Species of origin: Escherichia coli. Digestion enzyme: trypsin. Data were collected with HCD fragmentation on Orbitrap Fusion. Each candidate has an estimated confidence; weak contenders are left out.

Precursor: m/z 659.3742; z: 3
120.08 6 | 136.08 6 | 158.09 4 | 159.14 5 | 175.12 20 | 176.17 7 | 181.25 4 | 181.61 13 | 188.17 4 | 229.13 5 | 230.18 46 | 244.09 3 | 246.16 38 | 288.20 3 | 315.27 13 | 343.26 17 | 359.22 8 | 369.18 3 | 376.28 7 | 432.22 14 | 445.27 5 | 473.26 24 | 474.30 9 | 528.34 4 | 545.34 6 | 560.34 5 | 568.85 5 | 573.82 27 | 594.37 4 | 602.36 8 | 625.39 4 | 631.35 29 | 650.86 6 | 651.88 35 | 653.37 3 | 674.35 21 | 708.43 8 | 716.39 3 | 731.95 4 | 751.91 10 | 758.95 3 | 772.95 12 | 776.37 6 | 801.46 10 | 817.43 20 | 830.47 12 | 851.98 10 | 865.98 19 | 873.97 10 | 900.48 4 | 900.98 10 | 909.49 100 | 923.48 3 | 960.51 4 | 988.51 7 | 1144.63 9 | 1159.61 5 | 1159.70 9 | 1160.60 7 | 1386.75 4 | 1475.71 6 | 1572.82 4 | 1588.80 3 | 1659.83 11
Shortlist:
1) [TMT6plex]-IMAGIDK[TMT6plex]DIEGEAR: 99%
Modifications: a TMT 6/10/11-plex tag on the N-terminus and a TMT 6/10/11-plex tag on K7
Matched intensity: 47%
Backbone bonds with an ion: 13 of 13
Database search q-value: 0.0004
Taxon: Escherichia coli
Observed mass: 1975.101 Da
Explained peaks:
y1 175.12
y2 246.16
y4 432.22
y6 674.35
y8++ 573.82
y9++ 631.35
y11++ 716.39
y12++ 751.91
y13++ 817.43
b1 343.26
b2 474.30
b3 545.34
b4 602.36
b6 830.47
b7++ 594.37
b8++ 651.88
b9++ 708.43
b10++ 772.95
b11++ 801.46
b12++ 865.98
y1-NH3 158.09
y2-NH3 229.13
a1 315.27
prec-H2O+++ 653.37